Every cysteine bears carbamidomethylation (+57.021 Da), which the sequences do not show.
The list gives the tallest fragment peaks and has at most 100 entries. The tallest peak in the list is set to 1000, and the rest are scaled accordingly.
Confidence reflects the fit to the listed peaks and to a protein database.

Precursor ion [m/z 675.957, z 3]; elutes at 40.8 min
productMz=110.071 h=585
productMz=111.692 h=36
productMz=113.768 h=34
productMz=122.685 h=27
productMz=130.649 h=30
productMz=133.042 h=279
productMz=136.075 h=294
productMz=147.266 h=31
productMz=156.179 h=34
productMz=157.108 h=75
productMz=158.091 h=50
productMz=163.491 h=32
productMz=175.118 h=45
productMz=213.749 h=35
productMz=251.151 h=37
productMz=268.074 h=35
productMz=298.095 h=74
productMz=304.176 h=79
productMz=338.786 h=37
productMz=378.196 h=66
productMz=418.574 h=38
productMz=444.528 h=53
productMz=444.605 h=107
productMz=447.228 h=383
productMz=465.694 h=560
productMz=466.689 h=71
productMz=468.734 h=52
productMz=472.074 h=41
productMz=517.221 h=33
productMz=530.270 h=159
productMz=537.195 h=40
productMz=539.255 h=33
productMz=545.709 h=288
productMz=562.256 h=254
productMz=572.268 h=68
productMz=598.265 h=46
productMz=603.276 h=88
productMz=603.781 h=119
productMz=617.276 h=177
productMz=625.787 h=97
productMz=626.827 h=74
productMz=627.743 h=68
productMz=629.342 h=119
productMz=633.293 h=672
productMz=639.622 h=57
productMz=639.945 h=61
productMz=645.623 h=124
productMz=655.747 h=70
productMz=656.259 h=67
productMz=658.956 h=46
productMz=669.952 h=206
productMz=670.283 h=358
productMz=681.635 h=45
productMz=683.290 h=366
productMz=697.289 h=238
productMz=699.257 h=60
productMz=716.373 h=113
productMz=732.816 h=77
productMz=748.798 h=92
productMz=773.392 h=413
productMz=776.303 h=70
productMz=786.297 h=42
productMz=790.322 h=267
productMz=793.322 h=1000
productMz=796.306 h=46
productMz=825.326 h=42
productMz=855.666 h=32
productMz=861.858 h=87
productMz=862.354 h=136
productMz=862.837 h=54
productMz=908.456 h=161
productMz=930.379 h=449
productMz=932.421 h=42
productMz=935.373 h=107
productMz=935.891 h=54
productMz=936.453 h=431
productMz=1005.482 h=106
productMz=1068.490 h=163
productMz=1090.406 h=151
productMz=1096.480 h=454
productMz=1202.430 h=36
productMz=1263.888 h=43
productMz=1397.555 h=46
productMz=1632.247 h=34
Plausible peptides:
* RFPEVSGYCHCADSQGR (firm, 99%)
Modifications: only the fixed ones
Calculated monoisotopic mass: 2024.8581 Da
Protein: Thyroglobulin (TG, P01266)
Position in protein: 227-243
Taxon: Homo sapiens
Measured neutral mass: 2024.849 Da
Fragment matches: 110.071 (imm(H)), 133.042 (imm(C(cam))), 136.075 (imm(Y)), 157.108 (y1-H2O), 158.091 (y1-NH3), 175.118 (y1), 298.095 (int(CH)), 304.176 (b2), 378.196 (b7-H2O 2+), 447.228 (y4), 465.694 (y8 2+), 468.734 (b8 2+), 530.270 (b4), 537.195 (y9-NH3 2+), 545.709 (y9 2+), 562.256 (y5), 617.276 (b10 2+), 629.342 (b5), 633.293 (y6), 655.747 (y11 2+), 669.952 (parent-H2O 3+), 670.283 (parent-NH3 3+), 697.289 (b11 2+), 699.257 (y12 2+), 716.373 (b6), 732.816 (b12 2+), 748.798 (y13 2+), 773.392 (b7), 776.303 (y7-NH3), 790.322 (b13 2+), 793.322 (y7), 825.326 (b14-NH3 2+), 861.858 (y15 2+), 862.354 (y15 2+ isotope), 908.456 (a8), 930.379 (y8), 935.373 (y16 2+), 936.453 (b8), 1068.490 (a9), 1090.406 (y9), 1096.480 (b9)

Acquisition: Sample organism: Homo sapiens. The peptides result from digestion with trypsin. Fragmentation was done with HCD.